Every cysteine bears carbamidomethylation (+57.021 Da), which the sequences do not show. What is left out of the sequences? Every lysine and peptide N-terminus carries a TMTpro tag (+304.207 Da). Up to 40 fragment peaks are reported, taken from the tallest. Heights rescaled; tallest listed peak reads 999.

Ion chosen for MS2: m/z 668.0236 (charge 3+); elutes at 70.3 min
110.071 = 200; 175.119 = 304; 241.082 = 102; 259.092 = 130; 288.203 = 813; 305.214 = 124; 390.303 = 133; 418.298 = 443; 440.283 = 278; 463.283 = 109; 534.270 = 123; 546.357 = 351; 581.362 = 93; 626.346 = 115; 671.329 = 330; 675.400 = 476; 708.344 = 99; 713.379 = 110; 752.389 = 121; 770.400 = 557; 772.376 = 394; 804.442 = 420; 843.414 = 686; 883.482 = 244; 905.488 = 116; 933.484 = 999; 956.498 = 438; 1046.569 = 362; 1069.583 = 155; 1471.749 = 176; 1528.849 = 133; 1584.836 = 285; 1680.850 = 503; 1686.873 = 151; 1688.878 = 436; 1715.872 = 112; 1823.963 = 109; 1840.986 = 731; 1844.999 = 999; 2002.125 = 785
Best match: LQEEELLATHMDIR (confidence 0.99)
Elemental formula: C80[13C]7H145N21[15N]2O28S | Monoisotopic mass: 2001.0526 Da | Explained intensity: 54% | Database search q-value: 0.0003 | Order taken from the database: M11-D12
Annotated peaks: {"110.071": "Imm-H", "175.119": "y1", "241.082": "internal EE-H2O", "259.092": "internal EE", "288.203": "y2", "305.214": "tag ion", "390.303": "a1", "418.298": "b1", "534.270": "y4", "546.357": "b2", "671.329": "y5", "675.400": "b3", "772.376": "y6", "804.442": "b4", "843.414": "y7", "905.488": "a5", "933.484": "b5", "956.498": "y8", "1046.569": "b6", "1069.583": "y9"}

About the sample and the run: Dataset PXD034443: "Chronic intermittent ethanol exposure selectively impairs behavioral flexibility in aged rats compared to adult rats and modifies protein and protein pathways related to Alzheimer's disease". The origin of the sample is Rattus norvegicus. Protein digestion was performed with trypsin. Instrument of acquisition: Q Exactive HF.